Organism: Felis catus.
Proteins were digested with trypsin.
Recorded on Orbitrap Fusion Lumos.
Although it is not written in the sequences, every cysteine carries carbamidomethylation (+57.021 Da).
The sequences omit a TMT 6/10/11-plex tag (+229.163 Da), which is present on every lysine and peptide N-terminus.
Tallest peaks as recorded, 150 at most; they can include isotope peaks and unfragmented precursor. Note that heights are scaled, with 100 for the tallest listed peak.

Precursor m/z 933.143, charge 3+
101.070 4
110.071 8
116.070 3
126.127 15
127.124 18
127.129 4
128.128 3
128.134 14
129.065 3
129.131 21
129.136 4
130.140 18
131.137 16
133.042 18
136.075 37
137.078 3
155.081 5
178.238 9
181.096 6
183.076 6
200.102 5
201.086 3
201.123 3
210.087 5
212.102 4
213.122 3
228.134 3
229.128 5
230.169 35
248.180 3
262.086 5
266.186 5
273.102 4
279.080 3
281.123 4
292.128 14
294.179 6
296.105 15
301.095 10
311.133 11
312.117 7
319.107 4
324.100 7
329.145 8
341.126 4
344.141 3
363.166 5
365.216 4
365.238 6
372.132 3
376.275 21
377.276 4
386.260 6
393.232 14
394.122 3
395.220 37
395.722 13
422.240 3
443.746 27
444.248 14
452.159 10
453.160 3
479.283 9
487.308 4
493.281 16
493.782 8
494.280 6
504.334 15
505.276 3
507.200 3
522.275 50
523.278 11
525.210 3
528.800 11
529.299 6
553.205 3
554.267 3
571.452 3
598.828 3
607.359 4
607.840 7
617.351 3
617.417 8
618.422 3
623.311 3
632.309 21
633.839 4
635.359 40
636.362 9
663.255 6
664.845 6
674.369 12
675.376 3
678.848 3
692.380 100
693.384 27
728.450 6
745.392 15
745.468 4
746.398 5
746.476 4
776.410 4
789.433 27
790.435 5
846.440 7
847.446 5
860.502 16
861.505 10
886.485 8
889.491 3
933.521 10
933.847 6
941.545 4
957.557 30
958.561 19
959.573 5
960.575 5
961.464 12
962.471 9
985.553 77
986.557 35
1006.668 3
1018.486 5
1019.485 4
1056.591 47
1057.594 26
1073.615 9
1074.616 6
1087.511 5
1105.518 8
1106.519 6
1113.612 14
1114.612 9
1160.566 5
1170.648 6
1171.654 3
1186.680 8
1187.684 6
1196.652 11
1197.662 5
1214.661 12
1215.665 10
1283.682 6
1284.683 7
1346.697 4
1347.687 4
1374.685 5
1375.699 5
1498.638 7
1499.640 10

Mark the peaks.
imm Q (101.07), reporter (126.13), reporter (127.12), reporter (127.13), reporter (128.13), reporter (128.13), reporter (129.13), reporter (129.14), reporter (130.14), reporter (131.14), imm Y (136.08), imm Y iso1 (137.08), intact tag (230.17), internal NVD (329.15), y1 (376.28), y1 iso1 (377.28), internal YDD (394.12), y5-NH3 2+ (422.24), y2-NH3 (487.31), y2 (504.33), y7-NH3 2+ (528.80), y7-NH3 2+ iso1 (529.30), y3 (617.42), y3 iso1 (618.42), b4 (632.31), y4-NH3 (728.45), b5 (745.39), y4 (745.47), b5 iso1 (746.40), b6 (846.44), b6 iso1 (847.45), y5 (860.50), y5 iso1 (861.51), b7 (961.46), b7 iso1 (962.47), b8 (1018.49), b8 iso1 (1019.49), y7-NH3 (1056.59), y7-NH3 iso1 (1057.59), y7 (1073.62), y7 iso1 (1074.62), b9-H2O (1087.51), b9 (1105.52), b9 iso1 (1106.52), b12 (1498.64), b12 iso1 (1499.64)

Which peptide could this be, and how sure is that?
SAEDLTDGSYDDILNVDQLQK - 99%

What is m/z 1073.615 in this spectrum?
Assignment for m/z 1073.615: y7, i.e. the last 7 residues (NVDQLQK), charge 1+.

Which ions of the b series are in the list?
b4, b5, b6, b7, b8, b9 and b12.

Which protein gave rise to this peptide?
Armadillo repeat-containing domain-containing protein (LYPLA2, A0ABI7XXY3), residues 45 to 65.